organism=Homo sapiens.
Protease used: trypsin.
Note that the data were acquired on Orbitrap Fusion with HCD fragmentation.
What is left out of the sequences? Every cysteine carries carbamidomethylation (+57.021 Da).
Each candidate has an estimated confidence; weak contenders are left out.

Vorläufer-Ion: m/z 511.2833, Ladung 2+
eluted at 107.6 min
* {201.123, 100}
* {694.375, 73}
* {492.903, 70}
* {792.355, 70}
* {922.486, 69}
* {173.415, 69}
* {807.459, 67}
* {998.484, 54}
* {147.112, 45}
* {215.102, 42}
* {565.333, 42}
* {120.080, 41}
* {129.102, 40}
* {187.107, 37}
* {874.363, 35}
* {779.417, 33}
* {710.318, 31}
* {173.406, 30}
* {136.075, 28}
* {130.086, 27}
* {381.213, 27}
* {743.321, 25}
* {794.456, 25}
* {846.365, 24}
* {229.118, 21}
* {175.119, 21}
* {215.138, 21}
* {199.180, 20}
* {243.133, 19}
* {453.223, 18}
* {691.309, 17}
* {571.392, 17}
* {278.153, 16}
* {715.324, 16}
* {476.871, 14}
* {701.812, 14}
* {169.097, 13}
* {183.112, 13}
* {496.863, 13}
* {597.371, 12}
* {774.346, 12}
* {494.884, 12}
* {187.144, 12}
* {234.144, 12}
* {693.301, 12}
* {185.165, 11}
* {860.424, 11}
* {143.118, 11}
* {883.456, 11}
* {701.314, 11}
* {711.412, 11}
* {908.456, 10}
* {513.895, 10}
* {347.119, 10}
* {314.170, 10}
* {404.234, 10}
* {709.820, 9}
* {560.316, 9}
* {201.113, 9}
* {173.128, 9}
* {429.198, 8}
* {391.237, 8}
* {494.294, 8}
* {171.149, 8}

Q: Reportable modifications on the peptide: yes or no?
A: No reportable modification.

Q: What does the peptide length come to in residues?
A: The peptide has 9 residues.

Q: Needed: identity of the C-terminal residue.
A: K (lysine).

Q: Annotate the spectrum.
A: {"147.112": "y1", "234.144": "y2", "381.213": "y3", "494.294": "y4", "565.333": "y5", "694.375": "y6", "807.459": "y7", "404.234": "y7++", "922.486": "y8", "215.102": "b2", "129.102": "y1-H2O", "130.086": "y1-NH3", "187.107": "a2", "314.170": "int(IEA)", "429.198": "int(DIEA)", "120.080": "imm. F"}

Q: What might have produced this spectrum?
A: VDIEAIFSK
Estimated confidence: very strong